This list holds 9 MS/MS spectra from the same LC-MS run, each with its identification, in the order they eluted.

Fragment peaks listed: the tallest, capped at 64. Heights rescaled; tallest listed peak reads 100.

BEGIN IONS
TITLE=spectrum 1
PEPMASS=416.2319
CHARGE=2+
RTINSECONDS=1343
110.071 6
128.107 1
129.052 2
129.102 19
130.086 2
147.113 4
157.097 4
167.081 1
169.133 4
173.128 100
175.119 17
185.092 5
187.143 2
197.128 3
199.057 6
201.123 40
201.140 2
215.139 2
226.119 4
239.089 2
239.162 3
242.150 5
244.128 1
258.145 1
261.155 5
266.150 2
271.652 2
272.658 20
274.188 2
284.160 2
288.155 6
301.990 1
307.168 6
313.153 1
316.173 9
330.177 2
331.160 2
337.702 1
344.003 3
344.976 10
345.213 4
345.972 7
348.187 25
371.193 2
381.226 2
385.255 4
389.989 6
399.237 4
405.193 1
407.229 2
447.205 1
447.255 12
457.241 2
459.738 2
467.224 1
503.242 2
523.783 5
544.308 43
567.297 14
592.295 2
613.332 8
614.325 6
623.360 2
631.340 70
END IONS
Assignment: SLSPVSNK, very high, 99%
PTMs: none
Calculated mass: 830.4498 Da
Precursor neutral mass: 830.449 Da
What each peak is:
y1: 147.113
y2: 261.155
y3: 348.187
y4: 447.255
y5: 544.308
y5^2: 272.658
y6: 631.340
y6^2: 316.173
b2: 201.123
b3: 288.155
y1-H2O: 129.102
y1-NH3: 130.086
y2-NH3: 244.128
y3-H2O: 330.177
y3-NH3: 331.160
y6-H2O: 613.332
y6-H2O^2: 307.168
a2: 173.128
parent-H2O^2: 407.229
int. SP-CO: 157.097
int. SP-H2O: 167.081
int. PV-CO: 169.133
int. SP: 185.092
int. PV: 197.128
int. SPV-H2O: 266.150
int. SPV: 284.160
int. SPVS: 371.193

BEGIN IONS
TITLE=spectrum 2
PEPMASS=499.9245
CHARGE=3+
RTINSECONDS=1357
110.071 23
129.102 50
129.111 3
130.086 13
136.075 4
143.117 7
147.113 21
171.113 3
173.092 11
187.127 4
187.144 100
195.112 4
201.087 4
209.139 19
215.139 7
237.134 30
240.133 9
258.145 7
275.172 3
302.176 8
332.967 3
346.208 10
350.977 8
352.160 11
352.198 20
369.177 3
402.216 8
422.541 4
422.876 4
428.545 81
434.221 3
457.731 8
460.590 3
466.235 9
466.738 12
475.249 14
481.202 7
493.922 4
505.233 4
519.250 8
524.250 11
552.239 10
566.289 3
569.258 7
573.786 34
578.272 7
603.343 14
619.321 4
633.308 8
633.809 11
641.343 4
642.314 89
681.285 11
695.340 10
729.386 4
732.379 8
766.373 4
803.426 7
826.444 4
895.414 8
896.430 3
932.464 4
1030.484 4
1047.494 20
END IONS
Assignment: TIHVDEAEKEAQK, very high, 99%
PTMs: none
Calculated mass: 1496.7471 Da
Precursor neutral mass: 1496.752 Da
What each peak is:
y1: 147.113
y2: 275.172
y3: 346.208
y4: 475.249
y5: 603.343
y5^2: 302.176
y7: 803.426
y7^2: 402.216
y8: 932.464
y8^2: 466.738
y9: 1047.494
y9^2: 524.250
y10^2: 573.786
y11^2: 642.314
y11^3: 428.545
b2: 215.139
b3: 352.198
b5: 566.289
b6: 695.340
b7: 766.373
b8: 895.414
y1-H2O: 129.102
y1-NH3: 130.086
y2-NH3: 258.145
y8-H2O^2: 457.731
y11-H2O^2: 633.308
a2: 187.144
parent-H2O^3: 493.922
int. EA-CO: 173.092
int. EA: 201.087
int. HV-CO: 209.139
int. HV: 237.134
int. HVD: 352.160
int. HVDE: 481.202
imm. H: 110.071
y11-H2O^2 13C: 633.809

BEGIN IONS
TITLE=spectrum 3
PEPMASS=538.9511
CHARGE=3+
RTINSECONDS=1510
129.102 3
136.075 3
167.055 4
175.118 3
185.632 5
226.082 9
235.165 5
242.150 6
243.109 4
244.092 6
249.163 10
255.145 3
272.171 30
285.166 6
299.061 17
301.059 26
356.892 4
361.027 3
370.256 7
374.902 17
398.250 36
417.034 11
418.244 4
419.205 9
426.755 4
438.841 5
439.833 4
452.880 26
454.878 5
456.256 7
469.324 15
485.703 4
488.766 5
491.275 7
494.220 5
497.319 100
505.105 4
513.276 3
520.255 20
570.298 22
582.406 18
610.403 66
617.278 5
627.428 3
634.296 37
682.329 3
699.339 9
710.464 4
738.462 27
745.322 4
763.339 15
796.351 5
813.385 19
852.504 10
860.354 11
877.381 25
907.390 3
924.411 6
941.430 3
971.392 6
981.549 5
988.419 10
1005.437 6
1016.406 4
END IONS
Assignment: RQIVIQNENTM[Oxidation]PR, very high, 99%
PTMs: oxidation on M11
Calculated mass: 1613.8308 Da
Precursor neutral mass: 1613.831 Da
What each peak is:
y1: 175.118
y2: 272.171
y3: 419.205
y4: 520.255
y5: 634.296
y6: 763.339
y7: 877.381
y8: 1005.437
b2: 285.166
b3: 398.250
b4: 497.319
b4^2: 249.163
b5: 610.403
b6: 738.462
b7: 852.504
b7^2: 426.755
b8: 981.549
b8^2: 491.275
y2-NH3: 255.145
y4-CH4SO: 456.256
y5-CH4SO: 570.298
y6-CH4SO: 699.339
y6-H2O: 745.322
y7-CH4SO: 813.385
y7-NH3: 860.354
y8-NH3: 988.419
y8-H2O^2: 494.220
b7-NH3^2: 418.244
a3: 370.256
a4: 469.324
a5: 582.406
a6: 710.464
int. NE-H2O: 226.082
int. QI: 242.150
int. QN: 243.109
int. NE: 244.092

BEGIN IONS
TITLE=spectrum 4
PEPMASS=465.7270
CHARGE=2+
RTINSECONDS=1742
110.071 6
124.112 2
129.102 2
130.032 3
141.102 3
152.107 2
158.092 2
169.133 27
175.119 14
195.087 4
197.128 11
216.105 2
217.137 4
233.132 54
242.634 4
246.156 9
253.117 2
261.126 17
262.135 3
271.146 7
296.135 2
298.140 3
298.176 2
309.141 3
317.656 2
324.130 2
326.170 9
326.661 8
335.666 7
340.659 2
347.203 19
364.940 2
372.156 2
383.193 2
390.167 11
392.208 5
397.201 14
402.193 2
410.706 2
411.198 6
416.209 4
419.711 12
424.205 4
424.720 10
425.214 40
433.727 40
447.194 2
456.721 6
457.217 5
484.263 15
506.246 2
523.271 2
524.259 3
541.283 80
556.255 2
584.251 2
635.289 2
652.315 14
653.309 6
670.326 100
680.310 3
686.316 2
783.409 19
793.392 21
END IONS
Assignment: M[Oxidation]LEGHTAR, very high, 99%
PTMs: oxidation on M1
Calculated mass: 929.4389 Da
Precursor neutral mass: 929.439 Da
What each peak is:
y1: 175.119
y2: 246.156
y3: 347.203
y4: 484.263
y4^2: 242.634
y5: 541.283
y5^2: 271.146
y6: 670.326
y6^2: 335.666
y7: 783.409
y7^2: 392.208
b2: 261.126
b3: 390.167
b4: 447.194
b5: 584.251
y1-NH3: 158.092
y5-H2O: 523.271
y5-NH3: 524.259
y6-H2O: 652.315
y6-H2O^2: 326.661
b2-CH4SO: 197.128
b3-CH4SO: 326.170
b3-H2O: 372.156
b4-CH4SO: 383.193
a2: 233.132
a5: 556.255
parent-CH4SO^2: 433.727
parent-H2O^2: 456.721
parent-NH3^2: 457.217
int. GH: 195.087
int. GHT: 296.135
int. EGH: 324.130
imm. H: 110.071

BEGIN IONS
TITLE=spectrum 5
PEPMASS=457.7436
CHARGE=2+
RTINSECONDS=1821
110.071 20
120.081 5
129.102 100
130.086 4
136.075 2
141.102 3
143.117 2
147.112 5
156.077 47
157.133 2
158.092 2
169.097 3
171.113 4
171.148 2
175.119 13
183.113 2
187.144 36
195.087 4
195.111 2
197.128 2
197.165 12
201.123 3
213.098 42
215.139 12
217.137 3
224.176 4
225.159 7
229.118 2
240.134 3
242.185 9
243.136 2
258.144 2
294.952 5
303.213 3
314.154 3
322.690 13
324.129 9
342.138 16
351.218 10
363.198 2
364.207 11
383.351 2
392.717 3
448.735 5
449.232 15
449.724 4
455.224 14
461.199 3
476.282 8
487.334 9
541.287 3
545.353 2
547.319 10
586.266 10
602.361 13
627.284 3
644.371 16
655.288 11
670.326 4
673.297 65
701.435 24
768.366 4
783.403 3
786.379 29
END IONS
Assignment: KLSMLEGH, very high, 99%
PTMs: none
Calculated mass: 913.4691 Da
Precursor neutral mass: 913.473 Da
What each peak is:
y1: 156.077
y2: 213.098
y3: 342.138
y4: 455.224
y5: 586.266
y6: 673.297
y7: 786.379
b2: 242.185
y2-H2O: 195.087
y3-H2O: 324.129
y6-H2O: 655.288
y7-H2O: 768.366
b2-H2O: 224.176
b2-NH3: 225.159
parent-H2O^2: 448.735
parent-NH3^2: 449.232
int. LS-H2O: 183.113
int. LS: 201.123
int. LE-CO: 215.139
int. LE: 243.136
imm. H: 110.071

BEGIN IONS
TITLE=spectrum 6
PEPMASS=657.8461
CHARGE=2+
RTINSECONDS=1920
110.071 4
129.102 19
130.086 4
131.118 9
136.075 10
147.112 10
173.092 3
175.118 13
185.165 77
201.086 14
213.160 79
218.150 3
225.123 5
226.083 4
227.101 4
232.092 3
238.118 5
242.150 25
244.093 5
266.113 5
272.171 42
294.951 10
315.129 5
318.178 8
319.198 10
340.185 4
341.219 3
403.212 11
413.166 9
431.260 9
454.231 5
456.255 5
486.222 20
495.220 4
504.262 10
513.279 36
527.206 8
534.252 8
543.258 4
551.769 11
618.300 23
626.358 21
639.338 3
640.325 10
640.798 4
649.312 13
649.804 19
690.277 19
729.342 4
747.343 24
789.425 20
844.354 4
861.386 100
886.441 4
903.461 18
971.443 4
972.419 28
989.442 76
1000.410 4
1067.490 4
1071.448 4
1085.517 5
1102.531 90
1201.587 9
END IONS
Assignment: IVIQNENTMPR, very high, 99%
PTMs: none
Calculated mass: 1313.6762 Da
Precursor neutral mass: 1313.678 Da
What each peak is:
y1: 175.118
y2: 272.171
y3: 403.212
y4: 504.262
y5: 618.300
y6: 747.343
y7: 861.386
y8: 989.442
y8^2: 495.220
y9: 1102.531
y9^2: 551.769
y10: 1201.587
b2: 213.160
y6-H2O: 729.342
y7-NH3: 844.354
y8-H2O: 971.443
y8-NH3: 972.419
y8-H2O^2: 486.222
y9-NH3^2: 543.258
a2: 185.165
int. NE-H2O: 226.083
int. IQ: 242.150
int. NE: 244.093
int. VIQ: 341.219

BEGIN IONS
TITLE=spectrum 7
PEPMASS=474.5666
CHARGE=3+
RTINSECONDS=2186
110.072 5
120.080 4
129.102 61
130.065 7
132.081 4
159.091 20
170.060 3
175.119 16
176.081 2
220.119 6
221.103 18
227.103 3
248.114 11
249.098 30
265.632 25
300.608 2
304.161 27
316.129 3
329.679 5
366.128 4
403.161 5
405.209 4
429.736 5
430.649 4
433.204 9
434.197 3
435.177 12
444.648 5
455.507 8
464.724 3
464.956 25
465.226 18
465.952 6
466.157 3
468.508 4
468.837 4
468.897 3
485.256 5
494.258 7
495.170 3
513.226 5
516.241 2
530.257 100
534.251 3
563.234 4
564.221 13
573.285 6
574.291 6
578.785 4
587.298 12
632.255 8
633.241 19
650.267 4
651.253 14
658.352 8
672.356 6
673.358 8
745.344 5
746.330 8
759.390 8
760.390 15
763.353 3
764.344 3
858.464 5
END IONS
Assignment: [Gln->pyro-Glu]-QHWESLKPEER, very high, 99%
PTMs: cyclisation to pyroglutamate on the N-terminus
Calculated mass: 1420.6735 Da
Precursor neutral mass: 1420.678 Da
What each peak is:
y1: 175.119
y2: 304.161
y3: 433.204
y4: 530.257
y4^2: 265.632
y5: 658.352
y5^2: 329.679
y7: 858.464
y7^2: 429.736
y8^2: 494.258
y9^2: 587.298
b2: 249.098
b3: 435.177
b4: 564.221
b5: 651.253
y4-NH3: 513.226
y8-H2O^2: 485.256
y9-NH3^2: 578.785
b5-H2O: 633.241
b6-H2O: 746.330
a2: 221.103
int. PE: 227.103
int. WE: 316.129
int. WES: 403.161
int. WESL: 516.241
imm. H: 110.072
imm. W: 159.091

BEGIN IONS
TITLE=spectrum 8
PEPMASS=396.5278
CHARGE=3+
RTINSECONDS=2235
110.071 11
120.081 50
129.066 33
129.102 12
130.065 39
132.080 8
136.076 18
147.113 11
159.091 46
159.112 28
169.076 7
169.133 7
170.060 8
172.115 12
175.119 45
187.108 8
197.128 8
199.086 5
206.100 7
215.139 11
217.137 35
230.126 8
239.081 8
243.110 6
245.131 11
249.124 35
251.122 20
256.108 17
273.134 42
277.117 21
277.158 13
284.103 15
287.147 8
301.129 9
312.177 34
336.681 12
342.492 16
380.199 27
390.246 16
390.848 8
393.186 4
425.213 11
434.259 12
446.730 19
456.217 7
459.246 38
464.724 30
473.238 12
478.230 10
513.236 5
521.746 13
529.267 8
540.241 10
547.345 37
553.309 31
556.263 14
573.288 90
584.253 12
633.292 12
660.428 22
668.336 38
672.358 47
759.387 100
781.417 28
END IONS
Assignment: GANWSVNFHR, very high, 99%
PTMs: none
Calculated mass: 1186.5632 Da
Precursor neutral mass: 1186.562 Da
What each peak is:
y1: 175.119
y2: 312.177
y3: 459.246
y3^2: 230.126
y4: 573.288
y4^2: 287.147
y5: 672.358
y5^2: 336.681
y6: 759.387
y6^2: 380.199
y7^2: 473.238
b2: 129.066
b3: 243.110
y4-NH3: 556.263
y7-NH3^2: 464.724
y8-NH3^2: 521.746
parent-NH3^3: 390.848
int. SV-CO: 159.112
int. SV: 187.108
int. NW-CO: 273.134
int. NW: 301.129
imm. H: 110.071
imm. F: 120.081
imm. W: 159.091

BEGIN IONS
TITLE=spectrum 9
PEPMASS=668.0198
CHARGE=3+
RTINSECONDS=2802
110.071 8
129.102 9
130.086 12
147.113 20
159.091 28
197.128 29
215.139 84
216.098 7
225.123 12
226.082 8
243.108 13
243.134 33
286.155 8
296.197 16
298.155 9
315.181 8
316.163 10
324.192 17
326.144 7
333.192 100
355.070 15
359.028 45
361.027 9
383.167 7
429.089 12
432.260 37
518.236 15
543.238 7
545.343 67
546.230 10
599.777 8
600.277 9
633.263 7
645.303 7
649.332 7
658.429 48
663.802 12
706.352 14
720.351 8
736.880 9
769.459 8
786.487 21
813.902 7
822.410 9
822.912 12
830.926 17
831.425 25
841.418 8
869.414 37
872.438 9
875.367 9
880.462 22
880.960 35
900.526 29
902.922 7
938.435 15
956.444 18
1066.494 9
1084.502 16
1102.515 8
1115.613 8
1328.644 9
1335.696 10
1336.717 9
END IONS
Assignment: ELVSTHGYSQNQILVWK, very high, 99%
PTMs: none
Calculated mass: 2001.0320 Da
Precursor neutral mass: 2001.038 Da
What each peak is:
y1: 147.113
y2: 333.192
y3: 432.260
y4: 545.343
y5: 658.429
y6: 786.487
y7: 900.526
y9: 1115.613
y11: 1335.696
y12^2: 736.880
y14^2: 830.926
y15^2: 880.462
b2: 243.134
b10: 1102.515
y1-H2O: 129.102
y1-NH3: 130.086
y2-H2O: 315.181
y2-NH3: 316.163
y6-NH3: 769.459
y14-NH3^2: 822.410
b2-H2O: 225.123
b3-H2O: 324.192
b6-H2O: 649.332
b7-H2O: 706.352
b8-H2O: 869.414
b9-H2O: 956.444
b10-H2O: 1084.502
b11-H2O^2: 599.777
b12-H2O^2: 663.802
b13-H2O^2: 720.351
a2: 215.139
int. SQ: 216.098
int. QN: 243.108
int. VW: 286.155
int. STH: 326.144
int. STHG: 383.167
imm. H: 110.071
imm. W: 159.091
b11-H2O^2 13C: 600.277
y14-NH3^2 13C: 822.912
y14^2 13C: 831.425
y15^2 13C: 880.960

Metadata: Origin (species): Homo sapiens. Fragmented by HCD.